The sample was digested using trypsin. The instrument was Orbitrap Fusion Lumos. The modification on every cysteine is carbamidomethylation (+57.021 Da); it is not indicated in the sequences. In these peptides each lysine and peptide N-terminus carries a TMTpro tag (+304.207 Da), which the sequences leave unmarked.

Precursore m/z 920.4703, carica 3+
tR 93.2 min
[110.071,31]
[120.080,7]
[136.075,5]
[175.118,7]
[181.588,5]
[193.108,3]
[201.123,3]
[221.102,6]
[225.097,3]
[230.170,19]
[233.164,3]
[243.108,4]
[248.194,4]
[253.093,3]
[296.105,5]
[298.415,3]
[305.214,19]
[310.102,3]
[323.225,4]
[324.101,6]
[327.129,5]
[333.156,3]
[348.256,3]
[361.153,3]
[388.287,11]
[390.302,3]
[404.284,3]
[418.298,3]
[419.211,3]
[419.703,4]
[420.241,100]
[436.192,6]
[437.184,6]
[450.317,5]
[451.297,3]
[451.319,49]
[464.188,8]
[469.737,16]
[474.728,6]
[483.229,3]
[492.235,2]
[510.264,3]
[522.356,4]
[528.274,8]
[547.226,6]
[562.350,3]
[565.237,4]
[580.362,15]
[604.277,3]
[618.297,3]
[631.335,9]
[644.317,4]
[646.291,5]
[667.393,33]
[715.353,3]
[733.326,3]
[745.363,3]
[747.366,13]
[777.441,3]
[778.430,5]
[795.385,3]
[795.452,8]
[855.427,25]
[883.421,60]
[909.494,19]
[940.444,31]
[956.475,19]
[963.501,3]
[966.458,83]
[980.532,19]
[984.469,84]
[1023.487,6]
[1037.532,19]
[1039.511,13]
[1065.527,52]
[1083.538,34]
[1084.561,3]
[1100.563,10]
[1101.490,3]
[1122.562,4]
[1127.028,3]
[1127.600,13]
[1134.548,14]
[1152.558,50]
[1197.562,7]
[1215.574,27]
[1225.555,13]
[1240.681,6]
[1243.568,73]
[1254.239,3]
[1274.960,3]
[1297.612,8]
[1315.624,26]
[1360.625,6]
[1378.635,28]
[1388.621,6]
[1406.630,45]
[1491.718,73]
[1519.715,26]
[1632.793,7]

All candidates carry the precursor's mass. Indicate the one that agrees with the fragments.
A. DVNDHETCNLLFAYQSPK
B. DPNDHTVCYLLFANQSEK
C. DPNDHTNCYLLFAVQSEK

Candidate B: DPNDHTVCYLLFANQSEK. The number of matched b and y ions is 2 for A, 17 for B and 8 for C.

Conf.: firm
Ion assignments: 420.24 is b1; 984.47 is b6; 966.46 is b6-18; 1243.57 is b8; 1491.72 is a10; 883.42 is b5; 1065.53 is b7-18; 451.32 is y1; 1406.63 is b9; 1083.54 is b7; 667.39 is y3; 110.07 is Imm-H; 1378.64 is a9; 1215.57 is a8; 1519.72 is b10; 855.43 is a5; 980.53 is y6; 305.21 is cleaved tag; 909.49 is y5; 956.48 is a6; 580.36 is y2; 1127.60 is y7; 1225.56 is b8-18; 631.34 is b3; 795.45 is y4; 464.19 is int PNDH; 120.08 is Imm-F; 1632.79 is b11; 437.18 is int CYL; 1388.62 is b9-18; 1240.68 is y8; 324.10 is int CY; 136.08 is Imm-Y; 327.13 is int PND; 778.43 is y4-17; 296.11 is int CY-28; 565.24 is int PNDHT; 243.11 is int NQ; 963.50 is y6-17; 562.35 is y2-18; 333.16 is int FAN; 253.09 is int DH; 225.10 is int DH-28; 777.44 is y4-18; 361.15 is int TVC; 201.12 is int TV